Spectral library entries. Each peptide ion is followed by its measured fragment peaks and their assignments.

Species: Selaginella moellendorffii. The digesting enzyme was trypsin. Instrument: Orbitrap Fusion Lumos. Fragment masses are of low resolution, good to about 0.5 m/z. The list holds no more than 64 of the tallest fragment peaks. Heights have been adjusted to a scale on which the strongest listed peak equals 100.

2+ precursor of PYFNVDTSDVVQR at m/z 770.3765
593.5	15	a5
604.5	11	b5-NH3
616.5	13	y5
621.5	36	b5
640.6	18	y11 2+
690.4	20	?
703.5	35	y6
705.1	11	?
709.7	15	?
712.8	42	?
713.6	24	?
717.5	18	?
721.0	10	?
722.7	11	?
726.6	11	?
727.7	12	?
734.8	11	?
736.5	24	b6
737.7	19	?
738.7	15	?
739.7	11	?
743.8	20	?
744.8	20	?
748.2	13	?
749.1	28	?
750.7	15	?
751.9	11	?
752.7	38	?
753.6	33	?
754.7	11	?
755.7	11	?
756.9	20	?
758.2	12	?
759.2	13	?
760.2	19	?
760.9	17	?
761.8	95	prec-H2O 2+
762.7	44	?
790.4	13	?
804.6	24	y7
805.7	19	?
806.7	11	?
825.5	11	?
830.7	19	?
837.7	11	?
857.7	11	?
919.6	100	y8
920.6	74	y8 M+1
921.5	16	?
922.7	14	?
929.8	17	?
937.7	11	?
1018.7	43	y9
1019.8	22	y9 M+1
1057.9	28	?
1058.8	10	?
1064.0	16	?
1065.0	12	?
1105.7	20	?
1132.8	23	y10
1133.8	23	?
1243.9	13	?
1280.0	37	y11
1280.8	31	y11 M+1
Confidence: almost certain

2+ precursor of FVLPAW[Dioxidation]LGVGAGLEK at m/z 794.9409
247.2	5	b2
360.3	5	b3
574.5	7	y6
615.6	100	y12 2+
650.5	19	?
651.5	10	?
664.5	11	?
672.2	66	y13 2+
673.6	4	y7
681.1	3	?
687.9	3	?
694.8	3	?
695.7	12	?
702.8	3	?
718.7	7	?
730.6	10	y8
731.6	3	y8 M+1
742.7	5	?
743.8	4	?
753.8	4	?
763.1	3	?
767.8	4	?
768.7	3	?
771.7	3	?
776.3	7	?
777.3	9	?
778.0	3	?
778.9	4	?
780.1	4	?
781.8	3	?
783.3	3	?
785.4	5	?
786.3	11	prec-H2O 2+
809.7	5	?
843.7	6	y9
844.7	3	y9 M+1
845.7	5	?
846.8	5	?
848.7	5	?
852.3	4	?
856.9	3	?
857.7	13	?
858.7	7	?
859.7	4	b7
866.0	4	?
866.7	11	?
867.7	4	?
928.9	4	?
929.6	4	?
941.8	3	?
942.7	5	?
957.7	3	?
985.7	3	?
986.8	3	?
1015.8	7	b9
1016.8	3	b9 M+1
1023.9	5	?
1061.9	3	y10
1077.6	4	?
1143.9	4	b11
1229.9	73	y12
1230.9	31	y12 M+1
1343.0	8	y13
1343.9	5	y13 M+1
Confidence: highly likely

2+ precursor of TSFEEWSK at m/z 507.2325
161.1	3	?
189.1	9	b2
234.3	1	?
318.3	6	b3-H2O
336.3	2	?
338.1	1	?
375.9	3	?
406.7	1	?
413.5	22	y6 2+
420.4	5	y3
421.3	2	?
430.0	3	?
430.7	2	?
447.2	1	?
448.0	1	?
450.6	4	?
451.5	2	?
453.9	2	?
457.0	2	y7 2+
465.3	3	b4
476.5	34	?
477.3	2	?
480.7	1	?
488.6	1	?
489.5	5	?
492.6	1	?
497.7	6	?
498.5	61	prec-H2O 2+
499.5	3	?
549.4	10	y4
550.4	3	y4 M+1
563.1	11	?
563.9	3	?
569.9	1	?
576.4	1	?
594.4	2	b5
644.4	2	?
645.1	2	?
665.6	2	?
674.3	2	?
675.1	2	?
678.5	26	y5
679.5	10	y5 M+1
736.6	5	?
737.6	4	?
762.5	2	b6-H2O
780.6	3	b6
781.5	1	b6 M+1
825.6	100	y6
826.5	49	y6 M+1
827.4	4	?
849.6	1	?
854.4	1	?
867.5	2	?
894.7	2	?
895.7	1	?
899.6	5	?
900.7	5	?
901.7	1	?
912.6	7	y7
913.7	4	y7 M+1
Confidence: almost certain

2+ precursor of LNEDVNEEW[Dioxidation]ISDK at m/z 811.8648
349.3	15	y3
441.5	8	?
455.4	14	b4-NH3
462.4	9	y4
469.4	11	?
540.6	9	?
568.5	9	?
571.4	12	b5
588.4	11	?
678.7	8	?
680.6	21	y5
686.5	8	?
698.7	13	y11 2+
741.4	9	?
749.7	13	?
754.5	23	?
755.7	10	?
763.4	9	?
775.2	9	?
779.2	14	?
780.3	15	?
781.2	11	?
782.0	9	?
783.1	9	?
784.5	13	?
785.8	13	?
786.6	10	?
788.4	10	?
789.7	8	?
790.6	9	?
791.6	16	?
792.7	18	?
793.7	32	?
794.5	29	?
795.4	21	?
797.4	16	?
798.3	20	?
799.3	11	?
800.1	90	?
801.2	22	?
802.2	25	?
803.2	44	prec-H2O 2+
914.7	16	?
915.7	10	?
922.9	10	?
926.8	11	?
938.7	12	y7
943.7	10	b8
998.5	38	?
1007.1	9	?
1010.7	13	?
1017.7	15	?
1024.5	8	?
1052.6	100	y8
1053.6	38	y8 M+1
1063.6	11	?
1151.8	25	y9
1152.8	12	y9 M+1
1257.8	10	b10-NH3
1266.8	28	y10
1267.8	13	y10 M+1
1274.8	17	b10
1395.8	35	y11
1396.9	16	y11 M+1
Confidence: highly likely